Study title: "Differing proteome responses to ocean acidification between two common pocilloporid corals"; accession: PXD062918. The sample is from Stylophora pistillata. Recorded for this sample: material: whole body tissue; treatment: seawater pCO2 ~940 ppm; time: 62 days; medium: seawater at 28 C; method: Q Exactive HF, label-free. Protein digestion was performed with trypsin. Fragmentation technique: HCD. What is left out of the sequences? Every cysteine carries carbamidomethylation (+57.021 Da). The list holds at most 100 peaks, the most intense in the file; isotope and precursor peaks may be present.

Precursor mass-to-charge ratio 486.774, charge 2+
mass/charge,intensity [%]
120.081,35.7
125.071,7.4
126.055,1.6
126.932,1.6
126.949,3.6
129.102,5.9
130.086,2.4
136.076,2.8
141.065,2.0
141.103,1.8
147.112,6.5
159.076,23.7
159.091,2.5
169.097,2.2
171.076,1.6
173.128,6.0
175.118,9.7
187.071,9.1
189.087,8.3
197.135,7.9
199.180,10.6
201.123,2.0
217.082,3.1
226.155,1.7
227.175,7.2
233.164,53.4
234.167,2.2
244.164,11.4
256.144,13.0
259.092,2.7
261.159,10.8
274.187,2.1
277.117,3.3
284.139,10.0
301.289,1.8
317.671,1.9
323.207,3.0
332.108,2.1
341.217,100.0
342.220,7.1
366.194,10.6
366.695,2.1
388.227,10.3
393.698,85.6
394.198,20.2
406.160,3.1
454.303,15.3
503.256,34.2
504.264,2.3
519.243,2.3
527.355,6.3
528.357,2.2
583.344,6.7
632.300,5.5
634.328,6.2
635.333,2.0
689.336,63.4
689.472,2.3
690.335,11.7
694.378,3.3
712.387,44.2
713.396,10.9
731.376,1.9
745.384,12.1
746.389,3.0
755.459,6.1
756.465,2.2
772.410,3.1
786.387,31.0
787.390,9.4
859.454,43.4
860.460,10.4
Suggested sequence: IFEELPPK (prob. 99%)
Modified residues: none
Elemental formula: C47H73N9O13
Share of listed intensity explained: 45%
Backbone bonds with an ion: 7 of 7
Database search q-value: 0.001
Taxon: Stylophora pistillata
Neutral mass: 971.533 Da
Residues the ladder does not order: none
Annotated peaks: 120.081 = immonium F, 129.102 = y1-H2O, 130.086 = y1-NH3, 147.112 = y1, 226.155 = y2-H2O, 233.164 = a2, 234.167 = a2 M+1, 244.164 = y2, 259.092 = internal EE, 261.159 = b2, 277.117 = internal FE, 323.207 = y3-H2O, 341.217 = y3, 342.220 = y3 M+1, 406.160 = internal FEE, 454.303 = y4, 519.243 = b4, 583.344 = y5, 694.378 = y6-H2O, 712.387 = y6, 713.396 = y6 M+1, 859.454 = y7, 860.460 = y7 M+1